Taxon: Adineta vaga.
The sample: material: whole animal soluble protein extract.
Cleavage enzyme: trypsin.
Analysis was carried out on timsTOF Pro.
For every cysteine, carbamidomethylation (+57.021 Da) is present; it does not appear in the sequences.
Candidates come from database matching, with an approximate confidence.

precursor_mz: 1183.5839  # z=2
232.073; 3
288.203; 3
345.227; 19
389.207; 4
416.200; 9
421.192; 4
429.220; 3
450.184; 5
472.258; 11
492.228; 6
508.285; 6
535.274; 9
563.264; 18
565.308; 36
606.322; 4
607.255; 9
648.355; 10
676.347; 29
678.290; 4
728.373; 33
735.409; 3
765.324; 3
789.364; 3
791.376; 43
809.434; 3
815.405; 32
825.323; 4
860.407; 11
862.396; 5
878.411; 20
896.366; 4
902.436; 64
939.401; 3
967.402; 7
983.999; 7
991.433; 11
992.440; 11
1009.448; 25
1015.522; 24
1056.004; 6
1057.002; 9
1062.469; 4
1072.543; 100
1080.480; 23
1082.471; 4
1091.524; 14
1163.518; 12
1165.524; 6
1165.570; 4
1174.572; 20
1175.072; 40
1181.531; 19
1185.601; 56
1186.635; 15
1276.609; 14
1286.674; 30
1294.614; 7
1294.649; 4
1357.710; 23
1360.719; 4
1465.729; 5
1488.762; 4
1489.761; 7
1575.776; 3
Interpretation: LAACFLDSMATLGLSSYGYGLR - 98%
PTMs: only the fixed ones; Elemental formula: C105H164N26O32S2; Calculated mass: 2365.1446 Da; Precursor neutral mass: 2365.153 Da; Stretches of unproven order: L1-A2, L21-R22
Peak identities: 288.203: y2, 345.227: y3, 508.285: y4, 565.308: y5, 728.373: y6, 815.405: y7, 902.436: y8, 1015.522: y9, 1072.543: y10, 1286.674: y12, 1357.710: y13, 1488.762: y14, 1575.776: y15, 1056.004: y19++, 1091.524: y20++, 416.200: b4, 563.264: b5, 676.347: b6, 791.376: b7, 878.411: b8, 1009.448: b9, 1080.480: b10, 1181.531: b11, 1294.614: b12, 860.407: b8-H2O, 991.433: b9-H2O, 1062.469: b10-H2O, 1163.518: b11-H2O, 1276.609: b12-H2O, 648.355: a6, 1174.572: prec-H2O++, 1175.072: prec-NH3++, 232.073: internal AC, 421.192: internal CFL, 450.184: internal AACF, 492.228: internal ACFL, 992.440: b9-H2O isotope, 1489.761: y14 isotope